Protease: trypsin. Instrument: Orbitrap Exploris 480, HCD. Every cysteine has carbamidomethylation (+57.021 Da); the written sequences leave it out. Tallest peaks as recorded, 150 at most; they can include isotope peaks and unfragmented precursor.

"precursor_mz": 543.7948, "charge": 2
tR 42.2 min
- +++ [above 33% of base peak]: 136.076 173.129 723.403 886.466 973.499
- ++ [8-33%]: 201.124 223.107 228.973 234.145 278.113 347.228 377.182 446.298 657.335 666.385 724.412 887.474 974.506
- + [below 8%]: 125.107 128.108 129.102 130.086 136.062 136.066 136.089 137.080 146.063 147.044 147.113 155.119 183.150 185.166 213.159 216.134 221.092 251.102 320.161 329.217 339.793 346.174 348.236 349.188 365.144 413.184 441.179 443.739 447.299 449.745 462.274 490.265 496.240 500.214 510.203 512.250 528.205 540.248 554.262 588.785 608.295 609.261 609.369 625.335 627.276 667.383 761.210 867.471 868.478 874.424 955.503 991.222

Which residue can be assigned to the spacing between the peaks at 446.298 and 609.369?
Between the peaks lies a gap of 163.071, matching tyrosine (Y), for which the residue mass is 163.063.

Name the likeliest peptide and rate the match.
LSYGGYVLSK, secure, 99%

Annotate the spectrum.
129.102 y1-H2O
130.086 y1-NH3
136.076 Y immonium
137.080 Y immonium 13C
147.113 y1
173.129 a2
185.166 VL-CO internal
201.124 b2
213.159 VL internal
216.134 y2-H2O
221.092 YG internal
223.107 SY-CO internal
234.145 y2
251.102 SY internal
278.113 YGG internal
320.161 GYV internal
329.217 y3-H2O
346.174 b3-H2O
347.228 y3
365.144 SYGG internal
377.182 GGYV internal
441.179 YGGY internal
443.739 y8^2
446.298 y4
447.299 y4 13C
609.369 y5
666.385 y6
667.383 y6 13C
723.403 y7
724.412 y7 13C
886.466 y8
887.474 y8 13C
973.499 y9
974.506 y9 13C

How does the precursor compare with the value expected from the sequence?
By calculation the m/z is 543.7951, which means an error of -0.6 ppm.

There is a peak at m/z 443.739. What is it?
The ion at m/z 443.739 is y8^2, corresponding to the last 8 residues (YGGYVLSK), charge 2+.

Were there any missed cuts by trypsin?
Missed cleavages: none.

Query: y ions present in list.
y1, y2, y3, y4, y5, y6, y7, y8 and y9.